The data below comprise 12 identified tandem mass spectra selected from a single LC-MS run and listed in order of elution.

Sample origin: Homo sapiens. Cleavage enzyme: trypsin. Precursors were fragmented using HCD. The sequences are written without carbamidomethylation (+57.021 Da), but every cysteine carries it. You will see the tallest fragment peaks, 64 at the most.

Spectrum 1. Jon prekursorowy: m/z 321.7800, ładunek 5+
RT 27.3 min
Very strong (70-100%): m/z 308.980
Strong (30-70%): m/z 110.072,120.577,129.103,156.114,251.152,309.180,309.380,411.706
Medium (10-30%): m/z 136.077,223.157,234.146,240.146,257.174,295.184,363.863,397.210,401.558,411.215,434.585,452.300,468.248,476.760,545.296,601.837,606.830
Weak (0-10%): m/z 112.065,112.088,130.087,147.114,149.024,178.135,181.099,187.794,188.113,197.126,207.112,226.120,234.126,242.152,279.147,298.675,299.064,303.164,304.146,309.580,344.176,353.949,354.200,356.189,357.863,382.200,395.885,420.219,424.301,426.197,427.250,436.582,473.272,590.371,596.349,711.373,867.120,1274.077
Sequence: RM(ox)VLHIQDKAYSK (confident, 99%)
Species: Homo sapiens | Measured neutral mass: 1603.864 Da
Marked peaks:
- Imm-H, 110.072
- Imm-R-NH3, 112.088
- y1-H2O+, 129.103
- y1-NH3+, 130.087
- Imm-Y, 136.077
- y1+, 147.114
- y2+, 234.146
- b2-CH4SO+, 240.146
- y5++, 298.675
- b2+, 304.146
- precursor-CH4SO^5, 308.980
- precursor-CH4SO^5 M+1, 309.180
- precursor-CH4SO^5 M+2, 309.380
- precursor-CH4SO^5 M+3, 309.580
- y6++, 356.189
- y9+++, 363.863
- y3+, 397.210
- y10+++, 401.558
- y7-H2O++, 411.215
- y7-NH3++, 411.706
- y7++, 420.219
- y11+++, 434.585
- b4-CH4SO+, 452.300
- y4+, 468.248
- y8++, 476.760
- y9++, 545.296
- y5+, 596.349
- y10++, 601.837
- y6+, 711.373

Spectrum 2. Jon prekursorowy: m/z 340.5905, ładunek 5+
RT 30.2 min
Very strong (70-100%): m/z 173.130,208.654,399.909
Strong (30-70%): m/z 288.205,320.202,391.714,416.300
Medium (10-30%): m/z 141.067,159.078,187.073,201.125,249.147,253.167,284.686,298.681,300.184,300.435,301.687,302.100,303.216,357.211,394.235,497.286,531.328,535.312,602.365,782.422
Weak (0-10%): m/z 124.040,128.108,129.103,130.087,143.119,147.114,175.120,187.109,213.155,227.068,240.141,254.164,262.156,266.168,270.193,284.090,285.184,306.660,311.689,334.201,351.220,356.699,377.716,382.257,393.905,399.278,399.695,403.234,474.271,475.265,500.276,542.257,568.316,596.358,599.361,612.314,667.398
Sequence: SLGEDPRKDVADIRK (confident, 99%)
Species: Homo sapiens | Measured neutral mass: 1697.916 Da
Marked peaks:
- y1-H2O+, 129.103
- y1-NH3+, 130.087
- y1+, 147.114
- internal GE-CO, 159.078
- a2+, 173.130
- internal GE, 187.073
- b2+, 201.125
- y3++, 208.654
- internal PR, 254.164
- y4++, 266.168
- internal IR, 270.193
- internal GED-H2O, 284.090
- y5++, 301.687
- internal GED, 302.100
- y2+, 303.216
- y6++, 351.220
- internal PRK, 382.257
- y3-NH3+, 399.278
- y10+++, 399.909
- y3+, 416.300
- internal DPRK, 497.286
- y13+++, 500.276
- y4+, 531.328
- internal PRKDV, 596.358
- y10++, 599.361
- y5+, 602.365
- internal PRKDVA, 667.398

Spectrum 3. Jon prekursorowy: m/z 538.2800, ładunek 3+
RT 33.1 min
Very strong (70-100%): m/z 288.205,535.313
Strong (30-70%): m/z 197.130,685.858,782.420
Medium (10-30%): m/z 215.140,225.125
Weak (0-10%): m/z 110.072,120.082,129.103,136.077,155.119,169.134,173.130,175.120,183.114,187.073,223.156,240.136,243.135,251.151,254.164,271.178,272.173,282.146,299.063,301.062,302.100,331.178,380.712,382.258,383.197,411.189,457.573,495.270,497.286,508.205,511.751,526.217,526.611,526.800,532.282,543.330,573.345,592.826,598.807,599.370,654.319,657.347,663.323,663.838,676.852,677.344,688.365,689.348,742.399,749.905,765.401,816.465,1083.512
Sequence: (ac)-SLGEDPRKDVADIR (fairly confident, 90%)
Species: Homo sapiens | Measured neutral mass: 1611.818 Da
Marked peaks:
- y1+, 175.120
- internal GE, 187.073
- a2+, 215.140
- b2-H2O+, 225.125
- b2+, 243.135
- internal PR, 254.164
- y2-NH3+, 271.178
- b3-H2O+, 282.146
- y2+, 288.205
- internal GED, 302.100
- internal PRK, 382.258
- b4-H2O+, 411.189
- y12+++, 457.573
- y13+++, 495.270
- internal DPRK, 497.286
- b9-H2O++, 511.751
- b5-H2O+, 526.217
- y9-NH3++, 526.800
- precursor-H2O+++, 532.282
- y9++, 535.313
- y10++, 592.826
- b12-H2O++, 654.319
- y11++, 657.347
- b12++, 663.323
- y12-H2O++, 676.852
- y12-NH3++, 677.344
- y12++, 685.858
- y6+, 688.365
- y13++, 742.399
- y7+, 816.465

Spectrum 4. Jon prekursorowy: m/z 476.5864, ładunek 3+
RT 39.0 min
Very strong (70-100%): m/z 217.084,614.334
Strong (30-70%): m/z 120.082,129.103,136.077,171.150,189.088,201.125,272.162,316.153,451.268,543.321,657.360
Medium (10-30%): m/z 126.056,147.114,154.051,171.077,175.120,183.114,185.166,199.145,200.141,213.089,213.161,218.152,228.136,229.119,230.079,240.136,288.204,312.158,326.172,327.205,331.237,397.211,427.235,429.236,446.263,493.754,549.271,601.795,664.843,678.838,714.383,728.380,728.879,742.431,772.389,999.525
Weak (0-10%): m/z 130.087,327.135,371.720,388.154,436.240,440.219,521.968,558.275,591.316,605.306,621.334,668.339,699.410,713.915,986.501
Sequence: SEVLNIDNPDLAK (confident, 99%)
Species: Homo sapiens | Measured neutral mass: 1426.737 Da
Marked peaks:
- y1-H2O+, 129.103
- y1-NH3+, 130.087
- y1+, 147.114
- a2+, 189.088
- y2-H2O+, 200.141
- y2-NH3+, 201.125
- b2+, 217.084
- y2+, 218.152
- y5++, 272.162
- b3+, 316.153
- internal PDL, 326.172
- internal DNP, 327.135
- internal VLN, 327.205
- y3+, 331.237
- internal PDLA, 397.211
- b4+, 429.236
- internal IDNP, 440.219
- y4+, 446.263
- y5+, 543.321
- y6+, 657.360
- y7+, 772.389
- y9+, 999.525

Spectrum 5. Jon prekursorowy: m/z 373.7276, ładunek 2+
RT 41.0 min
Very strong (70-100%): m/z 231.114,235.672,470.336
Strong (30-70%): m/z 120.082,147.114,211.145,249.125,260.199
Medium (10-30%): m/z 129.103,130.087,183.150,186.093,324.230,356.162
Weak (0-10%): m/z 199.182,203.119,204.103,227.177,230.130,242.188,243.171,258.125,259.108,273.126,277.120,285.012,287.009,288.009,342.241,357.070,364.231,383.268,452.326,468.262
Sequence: Q(deam)FPLLK (fairly confident, 90%)
Species: Homo sapiens | Measured neutral mass: 745.441 Da
Marked peaks:
- Imm-F, 120.082
- y1-H2O+, 129.103
- y1-NH3+, 130.087
- y1+, 147.114
- internal PL-CO, 183.150
- internal LL-CO, 199.182
- internal PL, 211.145
- internal LL, 227.177
- y4++, 235.672
- y2-H2O+, 242.188
- y2-NH3+, 243.171
- a2+, 249.125
- b2-H2O+, 259.108
- y2+, 260.199
- b2+, 277.120
- internal PLL, 324.230
- b3-H2O+, 356.162
- y4-H2O+, 452.326
- y4+, 470.336

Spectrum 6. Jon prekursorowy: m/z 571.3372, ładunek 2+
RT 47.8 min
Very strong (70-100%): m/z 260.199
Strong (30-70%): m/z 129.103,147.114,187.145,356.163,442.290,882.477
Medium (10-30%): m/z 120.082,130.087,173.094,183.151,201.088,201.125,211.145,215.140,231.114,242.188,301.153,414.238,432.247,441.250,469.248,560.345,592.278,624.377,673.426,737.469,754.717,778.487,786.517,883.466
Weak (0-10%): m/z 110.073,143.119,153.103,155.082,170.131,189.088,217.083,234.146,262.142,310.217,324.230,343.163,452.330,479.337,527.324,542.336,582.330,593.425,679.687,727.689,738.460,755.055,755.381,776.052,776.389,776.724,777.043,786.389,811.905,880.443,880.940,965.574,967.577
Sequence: (pyro)-QFPLLKGDIK (confident, 99%)
Species: Homo sapiens | Measured neutral mass: 1140.660 Da
Marked peaks:
- Imm-F, 120.082
- y1-H2O+, 129.103
- y1-NH3+, 130.087
- y1+, 147.114
- internal PL-CO, 183.151
- internal PL, 211.145
- a2+, 231.114
- y2-H2O+, 242.188
- y2+, 260.199
- internal KGD, 301.153
- internal PLL, 324.230
- b3+, 356.163
- y4-H2O+, 414.238
- y4+, 432.247
- a4+, 441.250
- y8++, 442.290
- b4+, 469.248
- y5-H2O+, 542.336
- y5+, 560.345
- b5+, 582.330
- internal PLLKGD, 624.377
- y6+, 673.426
- y7+, 786.517
- b8+, 882.477

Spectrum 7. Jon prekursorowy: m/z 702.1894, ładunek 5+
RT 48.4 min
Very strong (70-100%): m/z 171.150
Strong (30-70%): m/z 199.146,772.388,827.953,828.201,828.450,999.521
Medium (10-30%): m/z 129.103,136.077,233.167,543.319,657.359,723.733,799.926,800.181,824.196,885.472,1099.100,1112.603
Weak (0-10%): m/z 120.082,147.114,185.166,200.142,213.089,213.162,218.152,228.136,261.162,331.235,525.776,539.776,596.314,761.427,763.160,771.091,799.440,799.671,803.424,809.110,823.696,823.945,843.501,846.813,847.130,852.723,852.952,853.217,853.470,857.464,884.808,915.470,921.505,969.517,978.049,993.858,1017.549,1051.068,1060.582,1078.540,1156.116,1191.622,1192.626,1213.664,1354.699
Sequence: VVLFSPRDAQYLYLKGTKSEVLNIDNPDLAK (fairly confident, 90%)
Species: Homo sapiens | Measured neutral mass: 3505.911 Da
Marked peaks:
- Imm-F, 120.082
- y1-H2O+, 129.103
- Imm-Y, 136.077
- y1+, 147.114
- a2+, 171.150
- internal VL-CO, 185.166
- b2+, 199.146
- y2-H2O+, 200.142
- internal PD, 213.089
- internal VL, 213.162
- y2+, 218.152
- internal LN, 228.136
- internal LF-CO, 233.167
- internal LF, 261.162
- y3+, 331.235
- y5+, 543.319
- y6+, 657.359
- y7+, 772.388
- y16++, 857.464
- y8+, 885.472
- y17++, 921.505
- y18++, 978.049
- y9+, 999.521
- y19-NH3++, 1051.068
- y10+, 1112.603

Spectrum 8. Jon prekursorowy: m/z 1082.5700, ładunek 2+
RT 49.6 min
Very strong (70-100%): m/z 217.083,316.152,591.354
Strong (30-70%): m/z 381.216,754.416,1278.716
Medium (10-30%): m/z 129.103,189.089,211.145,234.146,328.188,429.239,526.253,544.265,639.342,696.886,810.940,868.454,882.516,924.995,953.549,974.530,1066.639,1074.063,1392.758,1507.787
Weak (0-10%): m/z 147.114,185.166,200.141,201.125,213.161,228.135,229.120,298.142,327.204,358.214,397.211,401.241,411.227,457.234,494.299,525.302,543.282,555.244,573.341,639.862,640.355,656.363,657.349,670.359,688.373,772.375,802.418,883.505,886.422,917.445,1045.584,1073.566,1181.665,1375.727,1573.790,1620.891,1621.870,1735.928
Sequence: SEVLN(deam)IDNPDLAKYPLFSK (confident, 99%)
Species: Homo sapiens | Measured neutral mass: 2163.125 Da
Marked peaks:
- y1-H2O+, 129.103
- y1+, 147.114
- internal VL-CO, 185.166
- a2+, 189.089
- internal AK, 200.141
- internal EV-CO, 201.125
- internal PL, 211.145
- internal VL, 213.161
- b2+, 217.083
- internal EV, 229.120
- y2+, 234.146
- b3-H2O+, 298.142
- b3+, 316.152
- internal VLN(deam), 328.188
- internal PLF, 358.214
- y3+, 381.216
- internal PDLA, 397.211
- a4+, 401.241
- b4-H2O+, 411.227
- b4+, 429.239
- internal EVLN(deam), 457.234
- y4+, 494.299
- internal PDLAK, 525.302
- b5-H2O+, 526.253
- b5+, 544.265
- y5-H2O+, 573.341
- y5+, 591.354
- b6-H2O+, 639.342
- y11++, 639.862
- b6+, 657.349
- y12-NH3++, 688.373
- y12++, 696.886
- y6+, 754.416
- b7+, 772.375
- y14++, 810.940
- y15++, 868.454
- y7+, 882.516
- b8+, 886.422
- y16++, 924.995
- y8+, 953.549
- y17++, 974.530
- y9+, 1066.639
- precursor-H2O++, 1073.566
- precursor-NH3++, 1074.063
- y10+, 1181.665
- y11+, 1278.716
- y12-NH3+, 1375.727
- y12+, 1392.758
- y13+, 1507.787
- b14+, 1573.790

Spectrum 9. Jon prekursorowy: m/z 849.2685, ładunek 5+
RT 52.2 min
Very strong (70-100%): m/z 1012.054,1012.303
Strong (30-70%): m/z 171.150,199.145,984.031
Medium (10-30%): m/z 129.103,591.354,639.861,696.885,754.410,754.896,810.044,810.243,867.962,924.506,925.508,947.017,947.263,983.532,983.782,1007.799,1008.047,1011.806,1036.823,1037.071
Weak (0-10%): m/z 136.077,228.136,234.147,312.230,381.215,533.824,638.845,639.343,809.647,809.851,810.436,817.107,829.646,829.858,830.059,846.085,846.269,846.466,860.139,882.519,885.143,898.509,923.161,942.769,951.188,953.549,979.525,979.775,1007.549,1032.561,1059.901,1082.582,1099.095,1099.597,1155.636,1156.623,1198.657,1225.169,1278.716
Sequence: VVLFSPRDAQYLYLKGTKSEVLNIDNPDLAKYPLFSK (fairly confident, 90%)
Species: Homo sapiens | Measured neutral mass: 4241.306 Da
Marked peaks:
- y1-H2O+, 129.103
- Imm-Y, 136.077
- a2+, 171.150
- b2+, 199.145
- y2+, 234.147
- b3+, 312.230
- y3+, 381.215
- y9++, 533.824
- y5+, 591.354
- b11++, 638.845
- b11++ M+1, 639.343
- y11++, 639.861
- y12++, 696.885
- y6+, 754.410
- y22+++, 817.107
- y15++, 867.962
- y7+, 882.519
- y16++, 924.506
- y8+, 953.549
- y22++, 1225.169
- y11+, 1278.716

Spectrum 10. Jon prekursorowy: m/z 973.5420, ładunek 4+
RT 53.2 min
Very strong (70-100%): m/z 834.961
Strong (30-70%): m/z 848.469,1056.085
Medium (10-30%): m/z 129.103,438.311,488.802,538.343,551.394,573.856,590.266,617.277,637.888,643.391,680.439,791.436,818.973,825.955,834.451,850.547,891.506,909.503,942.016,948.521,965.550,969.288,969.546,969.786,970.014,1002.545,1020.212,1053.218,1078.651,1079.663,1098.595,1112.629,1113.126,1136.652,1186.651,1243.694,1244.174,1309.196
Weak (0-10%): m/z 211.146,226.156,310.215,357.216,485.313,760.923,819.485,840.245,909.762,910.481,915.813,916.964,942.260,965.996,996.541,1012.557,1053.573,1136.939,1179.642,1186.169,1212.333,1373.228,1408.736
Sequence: KEVKIHVAAVAQMDFISKNFVYRTLPFDQLVQR (fairly confident, 90%)
Species: Homo sapiens | Measured neutral mass: 3890.139 Da
Marked peaks:
- b3+, 357.216
- b4+, 485.313
- b9++, 488.802
- b10++, 538.343
- b11++, 573.856
- b12++, 637.888
- y5+, 643.391
- b14++, 760.923
- b15-NH3++, 825.955
- b15++, 834.451
- y14++, 891.506
- y22+++, 915.813
- y15++, 948.521
- precursor-NH3++++, 969.288
- precursor-NH3++++ M+1, 969.546
- y8+, 1002.545
- y16++, 1012.557
- y17++, 1056.085
- y28+++, 1098.595
- y18++, 1112.629
- y18++ M+1, 1113.126
- y19++, 1186.169
- y20++, 1243.694
- y21++, 1309.196
- y22++, 1373.228
- y23++, 1408.736

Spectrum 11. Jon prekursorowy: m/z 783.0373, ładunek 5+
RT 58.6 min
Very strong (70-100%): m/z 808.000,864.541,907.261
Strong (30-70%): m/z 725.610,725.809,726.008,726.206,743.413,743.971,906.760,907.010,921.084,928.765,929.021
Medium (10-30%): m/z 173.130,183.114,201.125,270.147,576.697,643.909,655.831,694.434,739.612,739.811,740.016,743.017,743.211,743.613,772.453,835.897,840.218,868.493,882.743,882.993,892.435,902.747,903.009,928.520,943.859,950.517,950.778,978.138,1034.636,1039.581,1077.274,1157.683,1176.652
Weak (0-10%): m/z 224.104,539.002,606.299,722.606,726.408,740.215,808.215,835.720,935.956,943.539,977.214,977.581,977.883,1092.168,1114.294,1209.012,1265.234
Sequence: ISSPGLQLWTHYDVMDNLLIQVTGKKRVVLFSPR (fairly confident, 90%)
Species: Homo sapiens | Measured neutral mass: 3910.150 Da
Marked peaks:
- a2+, 173.130
- b2-H2O+, 183.114
- b2+, 201.125
- b3-H2O+, 270.147
- y14+++, 539.002
- y15+++, 576.697
- y11++, 643.909
- y12++, 694.434
- y31^5, 725.610
- y31^5 M+1, 725.809
- y31^5 M+2, 726.008
- y31^5 M+3, 726.206
- y32^5, 743.017
- y32^5 M+1, 743.211
- y32^5 M+2, 743.413
- y32^5 M+3, 743.613
- y13++, 743.971
- y14++, 808.000
- y15++, 864.541
- y16++, 921.084
- y24+++, 943.539
- y25+++, 977.214
- y19++, 1092.168
- y20++, 1157.683

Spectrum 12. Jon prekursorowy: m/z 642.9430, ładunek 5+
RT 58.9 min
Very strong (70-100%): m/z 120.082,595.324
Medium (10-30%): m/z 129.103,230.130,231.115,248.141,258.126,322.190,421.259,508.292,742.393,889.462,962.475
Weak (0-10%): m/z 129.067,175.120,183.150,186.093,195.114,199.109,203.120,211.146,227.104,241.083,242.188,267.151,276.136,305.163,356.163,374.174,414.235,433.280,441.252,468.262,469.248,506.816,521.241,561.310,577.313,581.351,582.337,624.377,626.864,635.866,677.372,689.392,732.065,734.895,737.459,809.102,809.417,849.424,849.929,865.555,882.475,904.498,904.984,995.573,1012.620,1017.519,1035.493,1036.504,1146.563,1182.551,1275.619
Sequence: QFPLLKGDIKFPEFFKEEQFFSSVFR (confident, 99%)
Species: Homo sapiens | Measured neutral mass: 3209.679 Da
Marked peaks:
- Imm-F, 120.082
- y1+, 175.120
- internal PL-CO, 183.150
- internal PE-CO, 199.109
- internal PL, 211.146
- internal PE, 227.104
- internal LK, 242.188
- a2+, 248.141
- b2-H2O+, 258.126
- b2+, 276.136
- y2-NH3+, 305.163
- y2+, 322.190
- b3-NH3+, 356.163
- internal FPE, 374.174
- internal LKGD, 414.235
- y3+, 421.259
- b8-H2O++, 441.252
- b4-H2O+, 468.262
- b4-NH3+, 469.248
- y4+, 508.292
- internal FPEF, 521.241
- y5-H2O+, 577.313
- b5-H2O+, 581.351
- b5-NH3+, 582.337
- y5+, 595.324
- internal PLLKGD, 624.377
- b11-NH3++, 635.866
- b18+++, 732.065
- y6+, 742.393
- y13++, 849.424
- y13++ M+1, 849.929
- b8-NH3+, 882.475
- y7+, 889.462
- b15++, 904.498
- y15++, 962.475
- y8+, 1017.519
- y9+, 1146.563
- y10+, 1275.619